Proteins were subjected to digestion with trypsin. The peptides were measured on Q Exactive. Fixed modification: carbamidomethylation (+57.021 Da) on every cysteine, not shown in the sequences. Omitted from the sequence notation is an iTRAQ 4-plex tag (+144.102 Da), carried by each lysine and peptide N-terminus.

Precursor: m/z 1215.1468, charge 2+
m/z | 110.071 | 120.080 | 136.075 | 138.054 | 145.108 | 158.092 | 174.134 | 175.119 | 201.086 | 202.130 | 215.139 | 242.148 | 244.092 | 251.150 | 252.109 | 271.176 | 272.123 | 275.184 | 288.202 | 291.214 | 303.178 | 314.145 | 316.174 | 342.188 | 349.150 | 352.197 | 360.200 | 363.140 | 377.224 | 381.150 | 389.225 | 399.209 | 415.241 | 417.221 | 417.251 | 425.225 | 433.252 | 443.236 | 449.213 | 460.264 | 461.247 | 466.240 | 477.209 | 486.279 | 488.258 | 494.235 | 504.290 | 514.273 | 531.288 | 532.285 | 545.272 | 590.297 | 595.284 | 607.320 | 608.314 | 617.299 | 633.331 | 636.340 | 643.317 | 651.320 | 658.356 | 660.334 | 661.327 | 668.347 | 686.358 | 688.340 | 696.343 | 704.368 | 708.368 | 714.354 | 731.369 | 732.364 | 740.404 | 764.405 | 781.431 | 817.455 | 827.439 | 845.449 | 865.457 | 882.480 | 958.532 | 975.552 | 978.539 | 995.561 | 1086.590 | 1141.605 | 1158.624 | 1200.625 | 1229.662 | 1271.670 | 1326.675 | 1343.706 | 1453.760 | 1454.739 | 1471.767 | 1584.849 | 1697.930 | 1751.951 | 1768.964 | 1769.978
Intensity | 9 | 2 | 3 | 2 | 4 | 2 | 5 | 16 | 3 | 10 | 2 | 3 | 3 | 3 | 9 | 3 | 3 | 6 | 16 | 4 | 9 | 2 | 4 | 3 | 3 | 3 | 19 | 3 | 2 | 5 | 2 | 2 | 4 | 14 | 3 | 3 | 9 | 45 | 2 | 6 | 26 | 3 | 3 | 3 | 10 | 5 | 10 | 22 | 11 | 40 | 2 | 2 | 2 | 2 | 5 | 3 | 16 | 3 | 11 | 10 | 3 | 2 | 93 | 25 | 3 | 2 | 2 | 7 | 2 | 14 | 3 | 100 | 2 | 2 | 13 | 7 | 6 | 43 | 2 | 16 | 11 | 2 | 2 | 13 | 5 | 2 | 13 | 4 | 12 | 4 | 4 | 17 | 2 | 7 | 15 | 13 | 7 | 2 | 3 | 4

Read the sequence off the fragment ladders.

The neutral mass is 2428.279 Da for the 2+ precursor at m/z 1215.1468.

Reading from the C-terminal end, the y series starts at water plus a proton (19.018):
y1 175.119: +156.101 = R
y2 288.202: +113.083 = L/I
y4 531.288: +243.086 = a gap that may be D + Q, or E + N, or G + W (this step gives no order)
y5 668.347: +137.059 = H
y6 781.431: +113.084 = L/I
y7 882.480: +101.049 = T
y8 995.561: +113.081 = L/I
y9 1158.624: +163.063 = Y
y10 1229.662: +71.038 = A
y11 1343.706: +114.044 = N
y12 1471.767: +128.061 = Q
y13 1584.849: +113.082 = L/I
y14 1697.930: +113.081 = L/I
y15 1768.964: +71.034 = A
From the final y ion to the whole peptide (MH+): 660.32 = an unassigned stretch

The b ladder begins at 1.007 (a proton) and is read from the N-terminus:
b1 202.130: +201.123 = G with the terminal +144.10
b2 303.178: +101.048 = T
b3 360.200: +57.022 = G
b4 461.247: +101.047 = T
b5 532.285: +71.038 = A
b6 661.327: +129.042 = E
b7 732.364: +71.037 = A
b8 845.449: +113.085 = L/I
b9 958.532: +113.083 = L/I
b10 1086.590: +128.058 = Q
b11 1200.625: +114.035 = N
b12 1271.670: +71.045 = A

What the steps support is GTGTAEALLQNAYLTLH[243.086 Da]LR; they leave the rest open. L stands for leucine or isoleucine, which have the same mass.

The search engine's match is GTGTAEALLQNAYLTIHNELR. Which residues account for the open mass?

- NE: calculated 243.086, observed 243.086
The whole peptide comes to 2428.283 Da, against 2428.279 measured.

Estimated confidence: 99%
Identified fragments:
110.071,H immonium
136.075,Y immonium
145.108,tag ion
158.092,y1-NH3
174.134,a1
175.119,y1
201.086,int AE
202.130,b1
215.139,int LT
242.148,int LQ
244.092,int NE
251.150,int IH
252.109,int HN
271.176,y2-NH3
272.123,int AEA
275.184,a2
288.202,y2
303.178,b2
314.145,int QNA
342.188,b3-H2O
349.150,int NAY
352.197,int TIH
360.200,b3
363.140,int HNE-H2O
381.150,int HNE
433.252,a4
443.236,b4-H2O
461.247,b4
466.240,int TIHN
477.209,int QNAY
494.235,int IHNE
504.290,a5
514.273,b5-H2O
531.288,y4
532.285,b5
633.331,a6
643.317,b6-H2O
651.320,y5-NH3
661.327,b6
668.347,y5
704.368,a7
714.354,b7-H2O
732.364,b7
764.405,y6-NH3
781.431,y6
817.455,a8
827.439,b8-H2O
845.449,b8
865.457,y7-NH3
882.480,y7
958.532,b9
978.539,y8-NH3
995.561,y8
1086.590,b10
1141.605,y9-NH3
1158.624,y9
1200.625,b11
1229.662,y10
1271.670,b12
1326.675,y11-NH3
1343.706,y11
1453.760,y12-H2O
1454.739,y12-NH3
1471.767,y12
1584.849,y13
1697.930,y14
1751.951,y15-NH3
1768.964,y15
1769.978,y15 M+1